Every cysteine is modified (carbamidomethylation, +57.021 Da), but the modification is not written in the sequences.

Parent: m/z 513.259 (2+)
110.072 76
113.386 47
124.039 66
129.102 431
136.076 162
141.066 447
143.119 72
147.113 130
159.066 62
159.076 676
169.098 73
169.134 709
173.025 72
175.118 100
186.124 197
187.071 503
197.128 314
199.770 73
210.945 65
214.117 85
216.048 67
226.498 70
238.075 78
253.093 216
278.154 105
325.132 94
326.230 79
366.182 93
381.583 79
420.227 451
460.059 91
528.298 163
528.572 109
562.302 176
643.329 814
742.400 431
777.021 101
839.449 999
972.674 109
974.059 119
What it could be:
1) GEPVDLHMK (99%)
PTMs: none | Chemical formula: C44H72N12O14S | Matched intensity: 68% | From protein: Phosphatidate phosphatase LPIN3 (LPIN3, Q9BQK8) | Location: 71-79 | Residues the ladder does not order: G1-E2, L6-H7
Peak annotations: 147.113 -> y1, 278.154 -> y2, 528.298 -> y4, 643.329 -> y5, 742.400 -> y6, 839.449 -> y7, 420.227 -> y7²⁺, 187.071 -> b2, 129.102 -> y1-H2O, 159.076 -> a2, 169.134 -> PV-CO internal, 197.128 -> PV internal, 562.302 -> PVDLH internal, 110.072 -> Imm-H

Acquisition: Sample source (organism): Homo sapiens. Note that fragmentation was by HCD.